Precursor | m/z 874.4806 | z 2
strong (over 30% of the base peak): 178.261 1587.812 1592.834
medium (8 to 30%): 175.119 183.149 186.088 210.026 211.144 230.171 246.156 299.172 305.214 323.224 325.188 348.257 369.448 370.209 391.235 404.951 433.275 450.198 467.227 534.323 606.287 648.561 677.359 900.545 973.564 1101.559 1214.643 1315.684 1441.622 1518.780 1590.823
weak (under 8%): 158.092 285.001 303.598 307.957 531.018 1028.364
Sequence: [TMTpro]-QTLGPVLESSGEAR, firm
Precursor mass error: +1.7 ppm
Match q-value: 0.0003
Observed mass: 1746.947 Da
Order taken from the database: G4-V6, L7-E8, S9-E12
Identified fragments: [(1101.559, "y11"), (1315.684, "y13"), (246.156, "y2"), (606.287, "y6"), (1214.643, "y12"), (433.275, "b1"), (175.119, "y1"), (900.545, "b6"), (534.323, "b2"), (305.214, "intact tag"), (158.092, "y1-NH3")]

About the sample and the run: The sample under study is from Mus musculus. The sample: material: heart. Enzyme used for proteolysis: trypsin. Instrument: Orbitrap Fusion Lumos; fragmentation: HCD.